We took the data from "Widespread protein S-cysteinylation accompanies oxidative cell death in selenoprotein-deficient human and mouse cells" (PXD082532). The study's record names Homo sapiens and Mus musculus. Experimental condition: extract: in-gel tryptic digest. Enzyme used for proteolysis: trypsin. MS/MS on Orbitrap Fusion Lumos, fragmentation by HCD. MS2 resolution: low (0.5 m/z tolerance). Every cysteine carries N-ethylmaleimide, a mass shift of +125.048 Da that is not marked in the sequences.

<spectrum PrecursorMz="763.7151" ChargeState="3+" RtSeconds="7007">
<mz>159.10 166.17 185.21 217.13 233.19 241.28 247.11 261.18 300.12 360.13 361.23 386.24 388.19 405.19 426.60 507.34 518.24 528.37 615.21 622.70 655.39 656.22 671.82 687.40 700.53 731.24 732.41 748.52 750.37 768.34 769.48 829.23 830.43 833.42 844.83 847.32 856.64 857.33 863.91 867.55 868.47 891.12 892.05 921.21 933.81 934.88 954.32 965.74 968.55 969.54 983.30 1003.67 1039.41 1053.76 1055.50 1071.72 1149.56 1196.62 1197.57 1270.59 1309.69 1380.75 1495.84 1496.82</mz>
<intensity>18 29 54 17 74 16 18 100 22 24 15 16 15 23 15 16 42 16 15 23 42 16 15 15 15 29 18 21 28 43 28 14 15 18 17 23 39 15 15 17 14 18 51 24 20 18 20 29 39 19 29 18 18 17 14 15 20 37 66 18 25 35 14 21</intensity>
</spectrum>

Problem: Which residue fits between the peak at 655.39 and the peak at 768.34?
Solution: Gap: 112.95 | Match: leucine or isoleucine (L/I) | Residue mass: 113.08

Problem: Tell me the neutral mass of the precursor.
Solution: M = (m/z − 1.00728) × 3 = 2288.123 Da.

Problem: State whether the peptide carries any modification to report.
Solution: Yes, specifically oxidation on M4.

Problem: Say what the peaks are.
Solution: 405.19 y3+ +TER | 518.24 y4+ +L | 655.39 y5+ +H | 768.34 y6+ +L | 867.55 y7+ +V | 968.55 y8+ +T | 1196.62 y9+ +C | 1309.69 y10+ +L | 1380.75 y11+ +A | 1495.84 y12+ +D | 748.52 y12++ | 856.64 y14++ +SE | 892.05 y15++ +A | 965.74 y16++ +M[Oxidation] | 1071.72 y18++ +LV | 261.18 b2+ +FL | 360.13 b3+ +V | 507.34 b4+ +M[Oxidation] | 388.19 y3-NH3+ | 750.37 y6-H2O+ | 233.19 a2+ | 656.22 y5+ isotope | 969.54 y8+ isotope

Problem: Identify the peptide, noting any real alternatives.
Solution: FLVM[Oxidation]ASEDALCTVLHLTER (prob. 99%)

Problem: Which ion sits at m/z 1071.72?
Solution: m/z 1071.72, ion y18++, the last 18 residues (LVMASEDALCTVLHLTER), charge 2+.

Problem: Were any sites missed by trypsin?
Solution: Count: 0.